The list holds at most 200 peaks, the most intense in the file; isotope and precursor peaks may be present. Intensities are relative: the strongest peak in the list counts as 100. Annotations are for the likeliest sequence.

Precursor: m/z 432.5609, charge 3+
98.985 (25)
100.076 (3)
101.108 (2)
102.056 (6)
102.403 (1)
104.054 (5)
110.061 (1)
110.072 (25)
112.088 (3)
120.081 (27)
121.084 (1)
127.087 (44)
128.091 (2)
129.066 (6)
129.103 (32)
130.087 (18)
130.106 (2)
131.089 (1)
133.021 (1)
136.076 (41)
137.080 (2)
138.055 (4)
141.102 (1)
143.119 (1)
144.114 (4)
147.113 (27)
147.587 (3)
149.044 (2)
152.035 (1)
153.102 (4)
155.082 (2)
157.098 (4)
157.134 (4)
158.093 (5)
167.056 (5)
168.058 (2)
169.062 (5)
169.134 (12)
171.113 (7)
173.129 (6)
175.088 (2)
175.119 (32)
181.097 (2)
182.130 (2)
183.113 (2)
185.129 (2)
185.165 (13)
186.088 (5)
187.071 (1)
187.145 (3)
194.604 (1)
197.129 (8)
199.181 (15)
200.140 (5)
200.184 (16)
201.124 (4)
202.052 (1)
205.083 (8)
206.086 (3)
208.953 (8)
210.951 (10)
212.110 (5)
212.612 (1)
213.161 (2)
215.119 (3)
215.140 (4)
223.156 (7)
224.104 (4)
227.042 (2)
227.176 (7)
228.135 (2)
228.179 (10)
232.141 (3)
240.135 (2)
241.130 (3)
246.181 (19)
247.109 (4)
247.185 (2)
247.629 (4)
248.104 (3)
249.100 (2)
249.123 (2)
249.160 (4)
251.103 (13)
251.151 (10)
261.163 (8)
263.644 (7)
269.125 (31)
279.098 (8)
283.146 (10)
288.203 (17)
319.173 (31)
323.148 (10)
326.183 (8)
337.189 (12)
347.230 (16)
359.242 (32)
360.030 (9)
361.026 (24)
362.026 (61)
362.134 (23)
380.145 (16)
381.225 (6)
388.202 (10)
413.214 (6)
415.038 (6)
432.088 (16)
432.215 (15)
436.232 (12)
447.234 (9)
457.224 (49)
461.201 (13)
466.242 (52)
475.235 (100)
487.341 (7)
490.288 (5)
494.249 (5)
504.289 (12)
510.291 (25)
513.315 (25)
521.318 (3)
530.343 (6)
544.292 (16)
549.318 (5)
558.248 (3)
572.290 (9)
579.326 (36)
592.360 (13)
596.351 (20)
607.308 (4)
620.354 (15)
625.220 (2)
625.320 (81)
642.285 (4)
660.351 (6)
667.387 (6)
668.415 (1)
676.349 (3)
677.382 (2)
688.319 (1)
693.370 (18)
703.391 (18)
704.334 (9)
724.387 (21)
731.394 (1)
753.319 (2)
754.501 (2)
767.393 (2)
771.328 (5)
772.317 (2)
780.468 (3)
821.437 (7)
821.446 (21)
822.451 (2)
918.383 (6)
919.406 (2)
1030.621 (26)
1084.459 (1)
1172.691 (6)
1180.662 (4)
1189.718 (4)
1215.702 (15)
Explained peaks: 475.235 b5, 625.320 y5, 457.224 b5-H2O, 136.076 Y immonium, 129.103 y1-H2O, 147.113 y1, 510.291 y4, 362.134 internal DYT-H2O, 724.387 y6, 246.181 y2, 130.087 y1-NH3, 347.230 y3, 380.145 internal DYT, 544.292 a6, 388.202 b4, 572.290 b6, 821.437 y7, 186.088 b4-NH3 2+, 200.140 b2, 104.054 M immonium, 607.308 y5-H2O, 183.113 b2-NH3, 137.080 Y immonium isotope, 130.106 y1-H2O isotope, 182.130 b2-H2O, 240.135 b3-NH3, 101.108 a1, 247.185 y2 isotope, 194.604 b4 2+, 131.089 y1-NH3 isotope
Top hit: KAGMSPVDYTVK (99%)
Monoisotopic mass: 1294.6591 Da; Error: +1.3 ppm; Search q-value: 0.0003; Observed mass: 1294.661 Da

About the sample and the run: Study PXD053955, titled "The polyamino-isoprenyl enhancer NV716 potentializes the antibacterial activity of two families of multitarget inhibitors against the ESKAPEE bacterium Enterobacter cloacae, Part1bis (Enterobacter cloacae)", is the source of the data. In terms of species, the sample is from Enterobacter cloacae. Conditions of this sample: strain: ATCC 23355; material: cell lysate; extract: streptavidin enrichment of click-labelled proteins. The digesting enzyme was trypsin. Source instrument: Q Exactive Plus. Processing: isotope clusters collapsed and converted to charge 1; other peaks left as measured.